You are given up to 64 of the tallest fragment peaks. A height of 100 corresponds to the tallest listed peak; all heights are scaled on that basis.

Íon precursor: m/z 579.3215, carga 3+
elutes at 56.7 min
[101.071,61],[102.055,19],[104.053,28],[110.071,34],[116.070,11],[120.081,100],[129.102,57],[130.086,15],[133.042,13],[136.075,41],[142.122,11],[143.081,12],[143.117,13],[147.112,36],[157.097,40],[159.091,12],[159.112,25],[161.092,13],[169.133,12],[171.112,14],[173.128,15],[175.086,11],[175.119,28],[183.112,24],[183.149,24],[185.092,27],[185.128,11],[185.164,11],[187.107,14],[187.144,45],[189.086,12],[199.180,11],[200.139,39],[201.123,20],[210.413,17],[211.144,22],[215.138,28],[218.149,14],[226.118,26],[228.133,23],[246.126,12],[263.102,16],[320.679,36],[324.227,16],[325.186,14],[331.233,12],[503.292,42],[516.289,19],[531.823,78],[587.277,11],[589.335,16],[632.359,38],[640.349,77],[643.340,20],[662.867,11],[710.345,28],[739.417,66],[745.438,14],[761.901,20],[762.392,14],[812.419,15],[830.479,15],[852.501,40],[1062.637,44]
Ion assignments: 175.119 [y1], 503.292 [y4], 640.349 [y5], 320.679 [y5++], 739.417 [y6], 852.501 [y7], 1062.637 [y9], 531.823 [y9++], 589.335 [y10++], 662.867 [y11++], 185.092 [b2], 157.097 [a2], 324.227 [int(PLL)], 325.186 [int(PQV)], 587.277 [int(PQVFD)], 101.071 [Q immonium], 110.071 [H immonium], 120.081 [F immonium]
Potential peptides: {"SPQVFDPLLVHSQLR": "99%"}
Modifications: none
Monoisotopic mass: 1734.9417 Da
Bond coverage: 9 of 14
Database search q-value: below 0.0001
Protein match: LOW QUALITY PROTEIN: unconventional myosin-X-like (LOC116299209, A0A6P8ICV7)
Precursor neutral mass: 1734.943 Da

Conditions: Sample origin: Actinia fragacea. Sample conditions: material: nematocysts; extract: SDT buffer protein extract, trypsin digest. The peptides result from digestion with trypsin. Mass spectrometer: Q Exactive HF.